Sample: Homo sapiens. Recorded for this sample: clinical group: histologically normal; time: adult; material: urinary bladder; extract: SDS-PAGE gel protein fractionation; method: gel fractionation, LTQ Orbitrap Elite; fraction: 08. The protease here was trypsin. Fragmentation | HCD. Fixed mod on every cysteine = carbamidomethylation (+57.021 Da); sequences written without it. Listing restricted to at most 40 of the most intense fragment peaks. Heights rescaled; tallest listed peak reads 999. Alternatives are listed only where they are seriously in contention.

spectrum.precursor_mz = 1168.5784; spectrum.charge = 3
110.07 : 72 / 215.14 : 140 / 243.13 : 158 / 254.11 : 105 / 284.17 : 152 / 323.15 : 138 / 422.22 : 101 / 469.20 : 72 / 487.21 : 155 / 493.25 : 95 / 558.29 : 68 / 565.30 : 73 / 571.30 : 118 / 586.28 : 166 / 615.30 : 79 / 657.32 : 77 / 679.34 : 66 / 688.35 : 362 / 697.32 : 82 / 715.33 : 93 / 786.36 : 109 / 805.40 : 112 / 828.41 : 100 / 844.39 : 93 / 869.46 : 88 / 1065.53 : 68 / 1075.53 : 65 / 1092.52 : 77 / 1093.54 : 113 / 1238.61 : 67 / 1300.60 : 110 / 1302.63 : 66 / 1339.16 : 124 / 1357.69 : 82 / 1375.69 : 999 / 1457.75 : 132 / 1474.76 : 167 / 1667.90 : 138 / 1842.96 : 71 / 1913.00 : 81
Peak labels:
284.17 → y2 +HK
571.30 → y4 +TW
869.46 → y7 +AQV
1093.54 → y9 +SH
1375.69 → y12 +PGQ
688.35 → y12²⁺
1474.76 → y13 +V
1302.63 → y23²⁺
243.13 → b2 +IE
828.41 → b8
1357.69 → y12-H2O
679.34 → y12-H2O²⁺
215.14 → a2
487.21 → internal-PSSSQ
586.28 → internal-PSSSQV
110.07 → immonium H
Likeliest peptide: IEPSSSQVAEGQTLDLNCVVPGQSHAQVTWHK isolated at M+1 (very likely, 90%)
PTMs: only the fixed ones | Elemental formula: C150H236N44O51S | Monoisotopic mass: 3501.6947 Da | Matched intensity: 57% | From protein: Basement membrane-specific heparan sulfate proteoglycan core protein (HSPG2, P98160) | Species: Homo sapiens | Neutral mass: 3502.713 Da (M+1 peak)